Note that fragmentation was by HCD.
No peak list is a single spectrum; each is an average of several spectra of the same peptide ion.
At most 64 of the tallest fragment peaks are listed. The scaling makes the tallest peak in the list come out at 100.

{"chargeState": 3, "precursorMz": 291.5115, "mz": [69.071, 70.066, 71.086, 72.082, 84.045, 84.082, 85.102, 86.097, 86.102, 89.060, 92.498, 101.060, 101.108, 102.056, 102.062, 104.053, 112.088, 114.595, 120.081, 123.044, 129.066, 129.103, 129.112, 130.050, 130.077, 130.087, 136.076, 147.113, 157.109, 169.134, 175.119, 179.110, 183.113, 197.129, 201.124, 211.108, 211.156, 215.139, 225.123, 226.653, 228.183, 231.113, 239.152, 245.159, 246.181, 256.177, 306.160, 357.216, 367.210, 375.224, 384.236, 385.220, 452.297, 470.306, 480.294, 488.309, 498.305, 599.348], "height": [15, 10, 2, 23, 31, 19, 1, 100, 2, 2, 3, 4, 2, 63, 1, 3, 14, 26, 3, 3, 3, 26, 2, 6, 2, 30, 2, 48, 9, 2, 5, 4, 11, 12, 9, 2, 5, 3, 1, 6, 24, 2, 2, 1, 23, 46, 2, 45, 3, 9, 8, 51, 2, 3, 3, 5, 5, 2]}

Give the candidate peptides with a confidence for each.
RVEIEVK
Probability correct: 0.99

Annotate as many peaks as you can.
mz,ion
86.10,Imm-L/I
102.06,Imm-E
385.22,b3+
147.11,y1+
256.18,b2+
357.22,y3-H2O+
84.05,Imm-E-H2O
130.09,y1-NH3+
129.10,y1-H2O+
228.18,a2+
246.18,y2+
72.08,Imm-V
84.08,Imm-K-NH3
112.09,Imm-R-NH3
375.22,y3+
488.31,y4+
498.31,b4+
179.11,y3-H2O++
367.21,b3-H2O+
120.08,b2-NH3++
480.29,b4-H2O+
470.31,a4+
101.11,Imm-K
129.11,a1+
239.15,b2-NH3+